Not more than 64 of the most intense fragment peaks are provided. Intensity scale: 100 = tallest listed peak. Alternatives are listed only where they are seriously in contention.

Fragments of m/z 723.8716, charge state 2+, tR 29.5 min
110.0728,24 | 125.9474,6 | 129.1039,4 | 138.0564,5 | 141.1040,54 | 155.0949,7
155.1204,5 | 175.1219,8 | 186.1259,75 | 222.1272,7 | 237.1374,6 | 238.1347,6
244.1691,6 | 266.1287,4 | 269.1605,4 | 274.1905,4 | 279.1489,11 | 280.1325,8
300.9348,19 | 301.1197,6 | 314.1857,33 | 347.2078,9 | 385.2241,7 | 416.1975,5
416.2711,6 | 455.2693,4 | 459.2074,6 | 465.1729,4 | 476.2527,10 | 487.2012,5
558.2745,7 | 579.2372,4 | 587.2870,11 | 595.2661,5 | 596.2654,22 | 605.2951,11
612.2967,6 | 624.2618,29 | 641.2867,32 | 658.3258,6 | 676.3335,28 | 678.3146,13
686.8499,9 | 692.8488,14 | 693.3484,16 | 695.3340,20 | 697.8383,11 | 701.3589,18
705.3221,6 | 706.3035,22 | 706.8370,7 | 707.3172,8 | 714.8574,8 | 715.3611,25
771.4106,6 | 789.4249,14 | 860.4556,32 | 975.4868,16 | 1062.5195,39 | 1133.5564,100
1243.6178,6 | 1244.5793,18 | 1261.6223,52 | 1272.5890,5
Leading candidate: [+57.0215]-KQASDAIAEEATR
Probability: 55%
Could also be: K[+57.0215]QASDAIAEEATR (confidence 30%)
Too few site-determining ions to place the modification firmly.
Measured neutral mass: 1445.729 Da
Peak labels, taking the likeliest candidate:
y1	175.1219
y3	347.2078
y4	476.2527
y5	605.2951
y6	676.3335
y7	789.4249
y8	860.4556
y9	975.4868
y10	1062.5195
y11	1133.5564
y12	1261.6223
b1	186.1259
b2	314.1857
b3	385.2241
b5	587.2870
b6	658.3258
b7	771.4106
y11-H2O++	558.2745
y12-H2O	1243.6178
y12-NH3	1244.5793
precursor-H2O++	714.8574
precursor-NH3++	715.3611

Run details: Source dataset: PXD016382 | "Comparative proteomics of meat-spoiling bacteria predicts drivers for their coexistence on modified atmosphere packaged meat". The sample: material: bacterial cells; medium: meat simulation medium; time: exponential growth phase. Digested with trypsin. Acquisition details: instrument Q Exactive HF-X, fragmentation HCD.